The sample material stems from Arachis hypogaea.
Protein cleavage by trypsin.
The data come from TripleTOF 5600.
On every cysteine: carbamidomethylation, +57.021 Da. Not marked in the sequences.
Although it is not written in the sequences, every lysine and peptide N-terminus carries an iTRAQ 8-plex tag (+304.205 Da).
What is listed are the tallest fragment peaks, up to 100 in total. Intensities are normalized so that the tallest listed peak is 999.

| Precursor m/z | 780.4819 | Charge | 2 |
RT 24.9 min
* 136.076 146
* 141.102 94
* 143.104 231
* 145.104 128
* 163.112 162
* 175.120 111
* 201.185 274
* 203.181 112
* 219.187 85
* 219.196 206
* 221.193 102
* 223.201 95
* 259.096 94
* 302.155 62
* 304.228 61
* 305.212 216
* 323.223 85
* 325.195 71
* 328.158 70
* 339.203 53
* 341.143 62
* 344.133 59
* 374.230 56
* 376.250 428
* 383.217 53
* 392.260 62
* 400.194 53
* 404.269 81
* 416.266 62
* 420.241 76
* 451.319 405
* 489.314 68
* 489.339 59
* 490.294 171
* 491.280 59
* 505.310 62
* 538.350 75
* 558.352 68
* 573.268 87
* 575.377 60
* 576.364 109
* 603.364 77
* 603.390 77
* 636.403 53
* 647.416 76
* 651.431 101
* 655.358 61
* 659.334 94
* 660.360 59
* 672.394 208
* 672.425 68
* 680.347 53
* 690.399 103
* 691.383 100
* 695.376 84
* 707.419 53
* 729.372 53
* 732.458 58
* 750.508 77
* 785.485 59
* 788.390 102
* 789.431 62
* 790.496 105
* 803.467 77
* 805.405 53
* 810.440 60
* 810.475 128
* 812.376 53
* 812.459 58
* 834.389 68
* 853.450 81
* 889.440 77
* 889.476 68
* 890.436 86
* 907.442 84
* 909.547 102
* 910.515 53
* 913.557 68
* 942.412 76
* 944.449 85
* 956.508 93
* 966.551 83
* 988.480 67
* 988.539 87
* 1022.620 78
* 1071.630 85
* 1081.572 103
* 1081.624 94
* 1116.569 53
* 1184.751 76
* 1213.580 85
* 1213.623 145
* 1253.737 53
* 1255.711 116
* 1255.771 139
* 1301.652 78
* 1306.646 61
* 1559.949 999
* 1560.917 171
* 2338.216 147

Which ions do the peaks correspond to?
451.319	y(1)
538.350	y(2)
651.431	y(3)
750.508	y(4)
913.557	y(5)
1071.630	y(7)
376.250	b(1)
489.339	b(2)
576.364	b(3)
647.416	b(4)
810.475	b(5)
909.547	b(6)
1022.620	b(7)
558.352	b(3)-H2O
136.076	Imm-Y
305.212	tag ion

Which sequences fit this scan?
AISAYVLSK (confident, 99%)